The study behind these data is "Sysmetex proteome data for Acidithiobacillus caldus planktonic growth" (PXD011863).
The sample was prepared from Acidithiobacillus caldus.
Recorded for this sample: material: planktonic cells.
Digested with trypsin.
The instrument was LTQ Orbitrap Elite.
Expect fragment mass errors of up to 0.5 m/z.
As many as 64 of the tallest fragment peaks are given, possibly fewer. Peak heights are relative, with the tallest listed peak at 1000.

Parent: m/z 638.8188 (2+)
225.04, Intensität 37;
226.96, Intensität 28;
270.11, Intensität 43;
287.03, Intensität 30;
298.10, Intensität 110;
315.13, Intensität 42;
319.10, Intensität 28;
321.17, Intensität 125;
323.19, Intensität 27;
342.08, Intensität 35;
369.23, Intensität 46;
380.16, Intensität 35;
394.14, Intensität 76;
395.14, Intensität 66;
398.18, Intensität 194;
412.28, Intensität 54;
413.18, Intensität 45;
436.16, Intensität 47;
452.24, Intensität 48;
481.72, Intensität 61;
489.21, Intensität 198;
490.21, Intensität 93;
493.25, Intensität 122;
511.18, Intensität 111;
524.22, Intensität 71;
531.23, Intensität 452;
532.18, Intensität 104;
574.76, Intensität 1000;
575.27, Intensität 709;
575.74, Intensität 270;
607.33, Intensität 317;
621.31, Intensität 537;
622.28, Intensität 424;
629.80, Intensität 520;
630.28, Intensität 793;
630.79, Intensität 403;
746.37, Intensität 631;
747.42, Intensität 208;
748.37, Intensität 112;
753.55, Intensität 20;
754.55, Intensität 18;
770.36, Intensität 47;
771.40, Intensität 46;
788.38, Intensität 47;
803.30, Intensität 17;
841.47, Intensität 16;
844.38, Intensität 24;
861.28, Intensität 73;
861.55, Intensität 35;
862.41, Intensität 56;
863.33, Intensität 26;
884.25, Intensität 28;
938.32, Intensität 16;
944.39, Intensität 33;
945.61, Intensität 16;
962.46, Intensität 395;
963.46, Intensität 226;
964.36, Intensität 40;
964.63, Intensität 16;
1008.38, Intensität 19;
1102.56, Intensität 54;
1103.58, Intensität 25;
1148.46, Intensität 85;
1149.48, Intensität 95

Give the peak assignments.
| m/z | ion |
|---|---|
| 298.10 | b2-NH3 |
| 315.13 | b2 |
| 321.17 | b5-H2O++ |
| 398.18 | b3-H2O |
| 481.72 | y8++ |
| 489.21 | y4 |
| 531.23 | b4 |
| 532.18 | b4 isotope |
| 574.76 | y9++ |
| 630.28 | prec-H2O++ |
| 746.37 | y6 |
| 747.42 | y6 isotope |
| 770.36 | b6-H2O |
| 788.38 | b6 |
| 844.38 | y7-NH3 |
| 944.39 | y8-H2O |
| 962.46 | y8 |
| 963.46 | y8 isotope |
| 1102.56 | b9 |
| 1103.58 | b9 isotope |
| 1148.46 | y9 |

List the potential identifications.
KWTDKEGQER, firm

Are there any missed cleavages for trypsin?
2 (after K1 and K5).

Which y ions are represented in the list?
y4, y6, y8 and y9.

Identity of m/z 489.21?
m/z 489.21 is identified as y4, representing the last 4 residues (GQER), charge 1+.